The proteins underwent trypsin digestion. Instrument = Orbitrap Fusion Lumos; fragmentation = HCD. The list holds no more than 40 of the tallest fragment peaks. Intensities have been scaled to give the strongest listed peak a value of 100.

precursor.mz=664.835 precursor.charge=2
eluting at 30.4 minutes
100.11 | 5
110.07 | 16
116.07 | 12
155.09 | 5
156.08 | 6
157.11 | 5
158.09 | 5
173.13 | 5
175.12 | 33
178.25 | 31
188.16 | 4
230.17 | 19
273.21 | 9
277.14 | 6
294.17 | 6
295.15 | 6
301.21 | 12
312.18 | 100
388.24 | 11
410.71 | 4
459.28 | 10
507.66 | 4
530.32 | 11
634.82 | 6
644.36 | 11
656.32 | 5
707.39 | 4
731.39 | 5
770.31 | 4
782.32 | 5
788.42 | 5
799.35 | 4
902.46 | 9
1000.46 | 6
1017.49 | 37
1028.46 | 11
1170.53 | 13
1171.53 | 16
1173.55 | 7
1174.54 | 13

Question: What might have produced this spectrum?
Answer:
- [+229.1629]-ASAANSGNDHR (0.99)

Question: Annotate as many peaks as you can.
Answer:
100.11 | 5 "n/a"
110.07 | 16 "imm H"
116.07 | 12 "n/a"
155.09 | 5 "n/a"
156.08 | 6 "n/a"
157.11 | 5 "y1-H2O"
158.09 | 5 "y1-NH3"
173.13 | 5 "n/a"
175.12 | 33 "y1"
178.25 | 31 "n/a"
188.16 | 4 "n/a"
230.17 | 19 "intact tag"
273.21 | 9 "a1"
277.14 | 6 "n/a"
294.17 | 6 "y2-H2O"
295.15 | 6 "y2-NH3"
301.21 | 12 "b1"
312.18 | 100 "y2"
388.24 | 11 "b2"
410.71 | 4 "n/a"
459.28 | 10 "b3"
507.66 | 4 "n/a"
530.32 | 11 "b4"
634.82 | 6 "n/a"
644.36 | 11 "b5"
656.32 | 5 "precursor-NH3 2+"
707.39 | 4 "n/a"
731.39 | 5 "b6"
770.31 | 4 "n/a"
782.32 | 5 "y7-NH3"
788.42 | 5 "b7"
799.35 | 4 "y7"
902.46 | 9 "b8"
1000.46 | 6 "b9-NH3"
1017.49 | 37 "b9"
1028.46 | 11 "y10"
1170.53 | 13 "n/a"
1171.53 | 16 "n/a"
1173.55 | 7 "n/a"
1174.54 | 13 "n/a"

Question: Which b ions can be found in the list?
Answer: b1, b2, b3, b4, b5, b6, b7, b8 and b9.

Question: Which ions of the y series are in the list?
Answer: y1, y2, y7 and y10.